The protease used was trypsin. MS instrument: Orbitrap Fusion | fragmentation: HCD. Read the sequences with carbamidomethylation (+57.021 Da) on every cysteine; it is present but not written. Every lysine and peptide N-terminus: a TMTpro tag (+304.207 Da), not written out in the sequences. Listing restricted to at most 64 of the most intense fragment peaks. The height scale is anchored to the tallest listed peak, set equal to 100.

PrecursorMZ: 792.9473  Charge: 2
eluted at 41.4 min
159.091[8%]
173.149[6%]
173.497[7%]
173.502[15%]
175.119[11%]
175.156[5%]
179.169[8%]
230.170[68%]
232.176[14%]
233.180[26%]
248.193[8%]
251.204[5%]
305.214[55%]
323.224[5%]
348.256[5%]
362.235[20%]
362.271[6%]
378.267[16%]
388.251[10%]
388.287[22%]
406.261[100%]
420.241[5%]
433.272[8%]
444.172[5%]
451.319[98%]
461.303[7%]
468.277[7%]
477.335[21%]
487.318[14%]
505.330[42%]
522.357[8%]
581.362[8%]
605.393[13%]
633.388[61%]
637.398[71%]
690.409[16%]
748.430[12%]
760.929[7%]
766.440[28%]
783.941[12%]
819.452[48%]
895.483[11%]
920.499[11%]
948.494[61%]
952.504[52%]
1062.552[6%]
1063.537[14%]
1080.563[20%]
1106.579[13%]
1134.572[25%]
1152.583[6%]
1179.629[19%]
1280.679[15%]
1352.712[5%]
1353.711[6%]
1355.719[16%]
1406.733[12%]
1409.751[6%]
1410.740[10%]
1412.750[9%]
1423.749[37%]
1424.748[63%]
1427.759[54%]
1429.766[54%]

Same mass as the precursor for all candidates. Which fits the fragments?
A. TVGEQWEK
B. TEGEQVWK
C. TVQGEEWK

C fits best.

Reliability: firm
Identified fragments:
159.091 → immonium W
305.214 → cleaved tag
378.267 → a1
406.261 → b1
444.172 → QGEE internal
451.319 → y1
477.335 → a2
487.318 → b2-H2O
505.330 → b2
605.393 → a3
633.388 → b3
637.398 → y2
690.409 → b4
748.430 → y3-H2O
766.440 → y3
783.941 → parent-H2O++
819.452 → b5
895.483 → y4
920.499 → a6
948.494 → b6
952.504 → y5
1062.552 → y6-H2O
1063.537 → y6-NH3
1080.563 → y6
1106.579 → a7
1134.572 → b7
1179.629 → y7